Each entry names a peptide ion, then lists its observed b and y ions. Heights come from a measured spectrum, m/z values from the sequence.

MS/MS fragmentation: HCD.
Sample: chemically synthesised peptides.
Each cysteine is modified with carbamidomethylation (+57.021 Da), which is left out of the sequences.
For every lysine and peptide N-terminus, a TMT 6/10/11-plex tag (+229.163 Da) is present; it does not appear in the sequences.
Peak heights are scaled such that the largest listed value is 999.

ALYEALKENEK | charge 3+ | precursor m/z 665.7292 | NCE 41
301.2073 999 b1
376.2757 410 y1
414.2914 669 b2
505.3183 190 y2
553.3345 130 y5^2
577.3547 390 b3
609.8765 90 y6^2
619.3613 370 y3
624.3918 120 b7^2
645.3951 180 y7^2
688.9131 60 b8^2
706.3973 629 b4
709.9164 90 y8^2
745.9346 70 b9^2
748.4039 380 y4
777.4344 539 b5
791.4481 130 y9^2
810.4559 60 b10^2
847.9901 100 y10^2
890.5185 260 b6
1105.6617 100 y5
1289.7830 40 y7
1418.8256 40 y8

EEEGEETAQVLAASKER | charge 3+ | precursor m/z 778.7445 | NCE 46
175.1190 450 y1
304.1616 70 y2
331.2133 310 y3^2
359.2128 490 b1
410.2479 10 y5^2
445.7665 20 y6^2
488.2554 529 b2
502.3085 30 y7^2
551.8427 20 y8^2
617.2980 569 b3
651.3906 10 y10^2
661.4194 40 y3
674.3195 649 b4
748.4515 70 y4
803.3621 999 b5
819.4886 140 y5
890.5257 240 y6
932.4047 609 b6
1003.6097 220 y7
1033.4523 240 b7
1102.6782 110 y8
1104.4894 140 b8
1230.7367 50 y9
1232.5480 80 b9
1301.7739 30 y10
1331.6165 10 b10
1402.8215 20 y11

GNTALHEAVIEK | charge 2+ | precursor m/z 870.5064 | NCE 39
287.1917 163 b1
376.2757 782 y1
401.2346 250 b2
412.2348 130 b6^2
476.7561 174 b7^2
502.2823 500 b3
505.3183 456 y2
512.2747 152 b8^2
561.8089 43 b9^2
573.3194 999 b4
618.4024 413 y3
686.4034 749 b5
717.4708 206 y4
788.5079 282 y5
823.4623 304 b6
917.5505 174 y6
952.5049 304 b7
1023.5421 174 b8
1054.6094 130 y7
1122.6105 109 b9
1235.6946 43 b10

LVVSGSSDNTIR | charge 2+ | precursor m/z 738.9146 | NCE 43
175.1190 629 y1
288.2030 140 y2
343.2543 999 b1
389.2507 70 y3
442.3227 619 b2
503.2936 669 y4
541.3911 320 b3
618.3206 30 y5
628.4232 110 b4
685.4446 110 b5
705.3526 20 y6
772.4766 60 b6
792.3846 20 y7
849.4061 50 y8
859.5087 20 b7
936.4381 120 y9
974.5356 120 b8
1035.5065 100 y10
1088.5785 40 b9
1134.5750 110 y11
1302.7102 30 b11

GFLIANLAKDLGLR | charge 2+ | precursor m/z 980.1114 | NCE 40
175.1190 280 y1
287.1917 330 b1
288.2030 30 y2
345.2245 80 y3
434.2601 699 b2
458.3085 999 y4
547.3442 689 b3
573.3355 100 y5
614.8824 20 y9^2
650.4009 30 y10^2
660.4282 350 b4
693.9473 40 b9^2
731.4653 160 b5
751.4608 160 b10^2
763.4850 10 y12^2
808.0028 20 b11^2
836.5135 60 b12^2
837.0192 60 y13^2
845.5082 230 b6
893.0555 30 b13^2
930.5934 80 y6
958.5923 110 b7
1001.6305 110 y7
1029.6294 80 b8
1114.7146 70 y8
1228.7574 150 y9
1299.7946 310 y10
1386.8873 40 b9
1412.8787 150 y11
1501.9143 100 b10
1525.9628 90 y12
1672.0198 10 b12
1673.0311 40 y13
1785.1039 50 b13

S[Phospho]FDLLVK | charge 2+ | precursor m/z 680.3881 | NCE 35
376.2757 999 y1
397.1686 330 b1
475.3441 519 y2
588.4282 370 y3
659.2639 410 b3
701.5123 689 y4
772.3480 140 b4
816.5392 160 y5
885.4321 120 b5
963.6076 280 y6
984.5005 100 b6

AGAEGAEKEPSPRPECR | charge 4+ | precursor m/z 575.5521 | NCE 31
175.1190 20 y1
301.2073 10 b1
335.1496 100 y2
407.7031 20 y6^2
429.2659 10 b3
495.5995 60 y10^3
499.7455 999 y8^2
558.3085 40 b4
561.2449 40 y4
580.3211 30 b13^3
581.2999 60 y13^3
586.8374 50 b8^2
612.6721 10 b14^3
615.3300 20 b5
651.3587 989 b9^2
655.6862 160 b15^3
667.0004 20 y16^3
686.3671 20 b6
709.0298 40 b16^3
743.4011 30 b11^2
815.4097 30 b7

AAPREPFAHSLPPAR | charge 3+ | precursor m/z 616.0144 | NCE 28
175.1190 999 y1
246.1561 50 y2
301.2073 240 b1
313.2028 240 b4^2
343.2088 60 y3
372.2444 190 b2
377.7241 210 b5^2
389.2219 100 y7^2
424.7405 40 y8^2
426.2505 40 b6^2
440.2616 529 y4
498.2747 60 y9^2
499.7847 80 b7^2
535.3032 270 b8^2
546.8011 90 y10^2
553.3456 130 y5
603.8327 340 b9^2
611.3224 110 y11^2
640.3777 460 y6
647.3487 549 b10^2
703.8907 440 b11^2
737.8993 70 y13^2
752.4171 80 b12^2
773.4178 100 y14^2
777.4366 250 y7
836.4620 270 b14^2
848.4737 140 y8
1069.5992 90 b8
1092.5948 350 y10
1221.6375 100 y11
1406.7742 60 b11

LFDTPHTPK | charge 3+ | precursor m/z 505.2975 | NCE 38
237.1679 60 y2^2
343.2543 80 b1
356.2212 20 y4^2
376.2757 260 y1
404.7476 10 y5^2
470.7581 130 b6^2
473.3285 999 y2
490.3227 70 b2
521.2820 70 b7^2
574.3762 170 y3
605.3496 490 b3
706.3973 500 b4
711.4351 30 y4
803.4501 20 b5

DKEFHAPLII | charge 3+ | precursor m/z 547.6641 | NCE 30
132.1019 38 y1
245.1860 101 y2
416.2525 38 b3^2
455.3228 76 y4
489.7867 76 b4^2
526.3599 25 y5
558.3161 430 b5^2
593.8347 999 b6^2
642.3611 63 b7^2
698.9031 392 b8^2
755.4451 89 b9^2

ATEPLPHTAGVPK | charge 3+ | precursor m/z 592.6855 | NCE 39
237.1679 10 y2^2
301.2073 50 b1
376.2757 80 y1
402.2550 70 b2
469.7847 20 y7^2
473.3285 999 y2
488.2767 110 b7^2
518.3110 20 y8^2
531.2976 480 b3
538.8005 60 b8^2
572.3969 40 y3
574.3191 20 b9^2
602.8298 80 b10^2
628.3503 190 b4
700.4555 140 y5
741.4344 619 b5
801.5032 130 y6
938.5621 20 y7

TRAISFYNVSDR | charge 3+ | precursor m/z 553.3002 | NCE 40
175.1190 999 y1
244.1631 170 b2^2
279.6817 60 b3^2
290.1459 60 y2
331.2179 30 b1
336.2237 30 b4^2
377.1779 200 y3
379.7397 120 b5^2
453.2740 200 b6^2
476.2463 150 y4
487.3190 30 b2
534.8056 240 b7^2
590.2892 300 y5
591.8271 480 b8^2
641.3613 60 b9^2
664.3413 20 y11^2
684.8773 30 b10^2
742.3907 130 b11^2
753.3526 270 y6
758.4722 60 b5
900.4210 110 y7
905.5406 110 b6
987.4531 180 y8
1068.6040 40 b7
1100.5371 60 y9
1171.5742 60 y10
1182.6469 110 b8
1327.6753 30 y11